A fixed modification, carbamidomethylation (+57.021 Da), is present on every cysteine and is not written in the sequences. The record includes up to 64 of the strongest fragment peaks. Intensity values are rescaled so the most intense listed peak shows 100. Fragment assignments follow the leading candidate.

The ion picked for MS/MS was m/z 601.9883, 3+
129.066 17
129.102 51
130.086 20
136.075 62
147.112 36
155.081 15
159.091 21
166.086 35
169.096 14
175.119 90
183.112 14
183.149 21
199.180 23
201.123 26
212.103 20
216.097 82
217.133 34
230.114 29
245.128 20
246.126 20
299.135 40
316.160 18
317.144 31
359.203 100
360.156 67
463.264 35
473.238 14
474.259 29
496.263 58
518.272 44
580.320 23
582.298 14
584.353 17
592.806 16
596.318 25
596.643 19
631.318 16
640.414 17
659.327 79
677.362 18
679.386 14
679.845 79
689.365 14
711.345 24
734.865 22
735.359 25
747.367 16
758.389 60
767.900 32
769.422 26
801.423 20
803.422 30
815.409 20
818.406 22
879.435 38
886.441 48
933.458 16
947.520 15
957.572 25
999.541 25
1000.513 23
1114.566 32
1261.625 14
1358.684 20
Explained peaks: 175.12 [y1 +R] | 711.35 [y5] | 879.44 [y7 +PA] | 518.27 [y8^2+ +R] | 767.90 [y13^2+] | 803.42 [y14^2+ +A] | 769.42 [b7] | 463.26 [b8^2+ +R] | 677.36 [b12^2+] | 299.14 [y4-NH3^2+] | 596.32 [prec-NH3^3+] | 212.10 [ASA-H2O internal] | 230.11 [ASA internal] | 136.08 [immonium Y]
Call: [+42.0106]-RASALIDRPAPYFER - leaning

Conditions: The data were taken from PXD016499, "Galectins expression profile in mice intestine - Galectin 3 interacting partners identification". The sample is from Mus musculus. Sample details: strain: C57BL/6; material: jejunum enterocytes. Enzyme used for proteolysis: trypsin. Ions fragmented via HCD.